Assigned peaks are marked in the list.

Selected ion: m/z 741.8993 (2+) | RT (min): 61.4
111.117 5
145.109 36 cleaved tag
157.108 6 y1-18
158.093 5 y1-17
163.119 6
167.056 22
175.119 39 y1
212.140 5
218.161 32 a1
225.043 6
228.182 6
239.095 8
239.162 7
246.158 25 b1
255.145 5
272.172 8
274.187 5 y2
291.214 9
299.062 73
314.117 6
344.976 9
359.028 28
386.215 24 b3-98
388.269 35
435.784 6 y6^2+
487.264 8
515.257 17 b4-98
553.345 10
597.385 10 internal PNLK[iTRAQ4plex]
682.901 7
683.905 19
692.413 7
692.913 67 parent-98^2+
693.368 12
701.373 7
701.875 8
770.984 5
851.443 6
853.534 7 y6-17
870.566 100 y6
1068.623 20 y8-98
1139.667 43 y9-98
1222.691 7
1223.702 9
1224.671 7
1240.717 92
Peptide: [iTRAQ4plex]-TAS[Phospho]EPNLK[iTRAQ4plex]VR (confidence 0.99)
Formula: C55[13C]6H108N17[15N]2O21P
Explained intensity: 50%
Bond coverage: 4 of 9
Neutral mass: 1481.784 Da
Order not shown by the fragments: A2-E4, P5-K8

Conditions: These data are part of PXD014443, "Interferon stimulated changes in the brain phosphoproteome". The analysed material came from Mus musculus. Conditions of this sample: material: primary astrocytes; extract: singly phosphorylated peptides; fraction: 2. Cleavage enzyme: trypsin. The instrument used was Q Exactive.